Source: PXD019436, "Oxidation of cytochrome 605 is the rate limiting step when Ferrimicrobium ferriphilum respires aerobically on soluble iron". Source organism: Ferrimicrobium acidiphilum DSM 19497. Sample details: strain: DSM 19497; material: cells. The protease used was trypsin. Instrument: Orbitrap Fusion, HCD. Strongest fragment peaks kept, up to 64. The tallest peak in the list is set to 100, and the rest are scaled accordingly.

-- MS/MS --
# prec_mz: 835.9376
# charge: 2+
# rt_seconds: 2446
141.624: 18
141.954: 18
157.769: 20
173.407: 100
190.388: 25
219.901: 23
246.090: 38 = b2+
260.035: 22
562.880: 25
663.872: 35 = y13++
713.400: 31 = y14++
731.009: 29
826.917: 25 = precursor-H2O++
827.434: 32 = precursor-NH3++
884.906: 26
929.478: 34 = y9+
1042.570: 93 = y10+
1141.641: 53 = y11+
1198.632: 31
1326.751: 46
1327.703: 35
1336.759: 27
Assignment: MNVGQVLEGHLGFAAK - 90%
Modified residues: none; Elemental formula: C74H119N21O21S; Calculated monoisotopic mass: 1669.8610 Da; Error: -0.2 ppm; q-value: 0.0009; Protein: DNA-directed RNA polymerase subunit beta (rpoB, A0A0D8FWV3)